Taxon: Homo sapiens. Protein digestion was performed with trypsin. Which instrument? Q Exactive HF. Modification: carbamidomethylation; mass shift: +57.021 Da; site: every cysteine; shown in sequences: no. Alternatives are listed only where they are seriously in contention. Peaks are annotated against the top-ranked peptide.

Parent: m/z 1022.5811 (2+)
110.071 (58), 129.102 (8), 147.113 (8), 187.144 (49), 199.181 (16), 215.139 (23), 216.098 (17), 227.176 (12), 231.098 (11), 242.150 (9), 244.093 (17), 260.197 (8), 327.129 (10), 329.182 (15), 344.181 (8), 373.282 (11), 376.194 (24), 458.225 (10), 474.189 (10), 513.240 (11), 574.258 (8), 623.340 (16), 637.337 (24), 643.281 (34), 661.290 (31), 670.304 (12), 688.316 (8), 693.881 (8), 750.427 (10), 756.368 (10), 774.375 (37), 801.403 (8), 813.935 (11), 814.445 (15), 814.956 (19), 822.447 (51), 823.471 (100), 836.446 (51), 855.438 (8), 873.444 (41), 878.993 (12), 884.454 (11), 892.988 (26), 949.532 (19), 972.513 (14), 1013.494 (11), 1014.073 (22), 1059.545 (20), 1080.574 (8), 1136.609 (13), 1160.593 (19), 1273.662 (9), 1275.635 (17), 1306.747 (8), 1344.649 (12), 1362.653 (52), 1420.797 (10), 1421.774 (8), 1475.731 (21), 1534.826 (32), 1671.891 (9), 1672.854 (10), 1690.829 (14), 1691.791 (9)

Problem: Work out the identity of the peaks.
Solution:
ion	m/z
y1	147.11
y2	260.20
y3	373.28
y14²⁺	823.47
b2	227.18
b10	1080.57
b12	1306.75
b13	1420.80
b14	1534.83
b15	1671.89
b15²⁺	836.45
b16²⁺	892.99
b17²⁺	949.53
y1-H2O	129.10
y14-NH3²⁺	814.96
a2	199.18
p-NH3²⁺	1014.07
Imm-H	110.07

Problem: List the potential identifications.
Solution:
1. ILGDPEALRDLLNNHILK | very high, 99%

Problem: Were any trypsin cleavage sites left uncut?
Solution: Cleavage did not occur after R9; the total is 1.

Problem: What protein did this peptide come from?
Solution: Transforming growth factor-beta-induced protein ig-h3 (TGFBI, Q15582), residues 296 to 313.